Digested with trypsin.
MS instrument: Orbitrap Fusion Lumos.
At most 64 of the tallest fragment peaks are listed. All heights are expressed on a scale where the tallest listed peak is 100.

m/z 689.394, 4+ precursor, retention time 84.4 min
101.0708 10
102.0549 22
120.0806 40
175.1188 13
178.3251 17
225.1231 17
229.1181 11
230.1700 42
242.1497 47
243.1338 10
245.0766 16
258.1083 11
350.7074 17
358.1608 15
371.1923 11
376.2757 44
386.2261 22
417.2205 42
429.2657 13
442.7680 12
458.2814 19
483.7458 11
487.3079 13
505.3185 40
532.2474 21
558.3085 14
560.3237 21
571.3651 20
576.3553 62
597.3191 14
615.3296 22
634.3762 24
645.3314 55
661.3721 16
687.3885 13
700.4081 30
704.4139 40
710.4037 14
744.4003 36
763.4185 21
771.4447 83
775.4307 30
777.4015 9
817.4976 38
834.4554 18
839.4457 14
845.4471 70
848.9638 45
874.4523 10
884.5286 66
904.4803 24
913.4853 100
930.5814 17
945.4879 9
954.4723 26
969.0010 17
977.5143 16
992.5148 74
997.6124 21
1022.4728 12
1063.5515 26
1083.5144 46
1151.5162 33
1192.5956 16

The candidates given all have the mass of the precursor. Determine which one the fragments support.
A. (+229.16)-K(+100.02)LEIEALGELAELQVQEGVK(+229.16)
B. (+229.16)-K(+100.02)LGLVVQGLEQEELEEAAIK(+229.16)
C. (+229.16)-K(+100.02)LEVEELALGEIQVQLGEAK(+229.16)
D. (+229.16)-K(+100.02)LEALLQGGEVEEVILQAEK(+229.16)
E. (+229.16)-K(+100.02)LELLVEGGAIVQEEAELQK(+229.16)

D, peptide (+229.16)-K(+100.02)LEALLQGGEVEEVILQAEK(+229.16).

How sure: 0.90
Ion assignments: 376.28 -> y1, 505.32 -> y2, 576.36 -> y3, 704.41 -> y4, 817.50 -> y5, 930.58 -> y6, 458.28 -> b1, 571.37 -> b2, 700.41 -> b3, 350.71 -> b3^2, 771.44 -> b4, 386.23 -> b4^2, 884.53 -> b5, 442.77 -> b5^2, 997.61 -> b6, 487.31 -> y2-H2O, 687.39 -> y4-NH3, 904.48 -> b14-NH3^2, 358.16 -> internal-EVE, 101.07 -> Q immonium, 102.05 -> E immonium, 230.17 -> intact tag